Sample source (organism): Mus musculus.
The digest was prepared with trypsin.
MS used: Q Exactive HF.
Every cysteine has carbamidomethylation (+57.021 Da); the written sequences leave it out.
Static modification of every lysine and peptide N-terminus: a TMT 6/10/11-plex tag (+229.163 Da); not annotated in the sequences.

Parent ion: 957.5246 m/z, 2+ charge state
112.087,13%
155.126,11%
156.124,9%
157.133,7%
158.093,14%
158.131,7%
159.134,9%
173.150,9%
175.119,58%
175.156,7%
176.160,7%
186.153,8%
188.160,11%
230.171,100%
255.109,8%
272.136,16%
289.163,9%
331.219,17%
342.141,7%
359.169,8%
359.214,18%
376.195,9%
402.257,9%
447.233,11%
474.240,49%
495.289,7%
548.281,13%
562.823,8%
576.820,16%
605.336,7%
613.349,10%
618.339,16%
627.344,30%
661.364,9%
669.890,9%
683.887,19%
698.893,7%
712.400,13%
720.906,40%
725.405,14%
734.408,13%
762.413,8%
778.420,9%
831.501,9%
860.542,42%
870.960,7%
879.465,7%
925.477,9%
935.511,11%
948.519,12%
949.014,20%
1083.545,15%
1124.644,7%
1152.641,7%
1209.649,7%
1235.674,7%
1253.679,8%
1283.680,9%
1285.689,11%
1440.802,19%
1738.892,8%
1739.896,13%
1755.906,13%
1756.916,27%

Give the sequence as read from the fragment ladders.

The 2+ precursor at m/z 957.5246 corresponds to a neutral mass of 1913.035 Da.

y ladder from the C-terminus, baseline water + proton = 19.018:
y1 175.119: +156.101 = R
y2 289.163: +114.044 = N
y3 376.195: +87.032 = S
y4 447.233: +71.038 = A
y5 548.281: +101.048 = T
y6 661.364: +113.083 = L/I
y7 762.413: +101.049 = T
y8 925.477: +163.064 = Y
y10 1083.545: +158.068 = possibly A + S, or G + T (order not shown)
y11 1440.802: +357.257 = K(+229.16)
From the final y ion to the whole peptide (MH+): 473.24 = possibly D + E, or M(+15.99) + P, after taking off the terminal +229.16 (order not shown)

b series from the N-terminal end, starting value H+ (1.007):
b1 359.214: +358.207 = E with the terminal +229.16
b2 474.240: +115.026 = D
b3 831.501: +357.261 = K(+229.16)
b(n) 1152.641: +321.140 = a gap that this step does not resolve
b(n) 1253.679: +101.038 = T

That gives EDK<158.068>YTLTASNR; these steps do not settle the rest. Leu and Ile weigh the same, so both are written L.

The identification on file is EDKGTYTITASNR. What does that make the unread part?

158.068 Da is GT, whose residues add up to 158.069.
The peptide's calculated mass is 1913.026 Da.

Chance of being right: 99%
Peak labels:
* 112.087 = imm R-NH3
* 158.093 = y(1)-NH3
* 175.119 = y(1)
* 230.171 = cleaved tag
* 272.136 = y(2)-NH3
* 289.163 = y(2)
* 331.219 = a(1)
* 359.169 = y(3)-NH3
* 359.214 = b(1)
* 376.195 = y(3)
* 447.233 = y(4)
* 474.240 = b(2)
* 548.281 = y(5)
* 576.820 = b(6)++
* 618.339 = b(7)-H2O++
* 627.344 = b(7)++
* 661.364 = y(6)
* 683.887 = b(8)++
* 720.906 = y(11)++
* 725.405 = b(9)-H2O++
* 734.408 = b(9)++
* 762.413 = y(7)
* 778.420 = y(12)++
* 831.501 = b(3)
* 925.477 = y(8)
* 948.519 = precursor-H2O++
* 949.014 = precursor-NH3++
* 1083.545 = y(10)
* 1124.644 = a(6)
* 1152.641 = b(6)
* 1235.674 = b(7)-H2O
* 1253.679 = b(7)
* 1440.802 = y(11)